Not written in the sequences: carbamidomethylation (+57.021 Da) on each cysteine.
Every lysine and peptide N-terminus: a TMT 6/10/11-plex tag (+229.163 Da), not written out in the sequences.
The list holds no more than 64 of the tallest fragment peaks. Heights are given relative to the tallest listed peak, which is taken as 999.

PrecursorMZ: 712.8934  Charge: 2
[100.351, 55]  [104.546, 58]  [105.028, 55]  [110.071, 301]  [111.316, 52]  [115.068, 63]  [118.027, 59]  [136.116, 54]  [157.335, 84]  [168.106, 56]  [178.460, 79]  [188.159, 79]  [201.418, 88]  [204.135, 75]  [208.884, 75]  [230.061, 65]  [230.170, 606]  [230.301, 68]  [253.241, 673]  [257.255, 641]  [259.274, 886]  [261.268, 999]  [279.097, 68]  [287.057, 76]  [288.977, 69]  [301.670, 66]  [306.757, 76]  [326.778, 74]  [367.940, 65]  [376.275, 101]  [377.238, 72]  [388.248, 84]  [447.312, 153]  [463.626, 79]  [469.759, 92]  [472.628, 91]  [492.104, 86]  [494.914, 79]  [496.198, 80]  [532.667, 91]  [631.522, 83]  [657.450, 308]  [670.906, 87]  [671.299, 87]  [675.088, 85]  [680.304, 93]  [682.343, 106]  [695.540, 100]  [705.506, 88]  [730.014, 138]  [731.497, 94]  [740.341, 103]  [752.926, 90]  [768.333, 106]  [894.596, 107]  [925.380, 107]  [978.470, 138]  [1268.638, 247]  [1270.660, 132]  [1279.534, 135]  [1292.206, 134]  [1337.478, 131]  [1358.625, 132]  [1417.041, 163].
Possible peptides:
* FACCPLAK, good, 90%
PTMs: only the fixed ones
Monoisotopic mass: 1423.7722 Da
Intensity explained: 16%
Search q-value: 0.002
Protein's organism: Mytilus galloprovincialis
Stretches of unproven order: A2-C4, P5-L6
Peaks accounted for:
[100.351, 55][none]  [104.546, 58][none]  [105.028, 55][none]  [110.071, 301][none]  [111.316, 52][none]  [115.068, 63][none]  [118.027, 59][none]  [136.116, 54][none]  [157.335, 84][none]  [168.106, 56][none]  [178.460, 79][none]  [188.159, 79][none]  [201.418, 88][none]  [204.135, 75][none]  [208.884, 75][none]  [230.061, 65][none]  [230.170, 606][cleaved tag]  [230.301, 68][none]  [253.241, 673][none]  [257.255, 641][none]  [259.274, 886][none]  [261.268, 999][none]  [279.097, 68][none]  [287.057, 76][none]  [288.977, 69][none]  [301.670, 66][none]  [306.757, 76][none]  [326.778, 74][none]  [367.940, 65][none]  [376.275, 101][y1]  [377.238, 72][b1]  [388.248, 84][none]  [447.312, 153][y2]  [463.626, 79][none]  [469.759, 92][none]  [472.628, 91][none]  [492.104, 86][none]  [494.914, 79][none]  [496.198, 80][none]  [532.667, 91][none]  [631.522, 83][none]  [657.450, 308][y4]  [670.906, 87][none]  [671.299, 87][none]  [675.088, 85][none]  [680.304, 93][none]  [682.343, 106][none]  [695.540, 100][none]  [705.506, 88][none]  [730.014, 138][none]  [731.497, 94][none]  [740.341, 103][a4]  [752.926, 90][none]  [768.333, 106][b4]  [894.596, 107][none]  [925.380, 107][none]  [978.470, 138][b6]  [1268.638, 247][none]  [1270.660, 132][none]  [1279.534, 135][none]  [1292.206, 134][none]  [1337.478, 131][none]  [1358.625, 132][none]  [1417.041, 163][none].

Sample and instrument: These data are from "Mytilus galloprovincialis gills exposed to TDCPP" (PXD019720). The sample material stems from Mytilus galloprovincialis. Enzyme used for proteolysis: trypsin. The instrument in this experiment was LTQ Orbitrap Elite.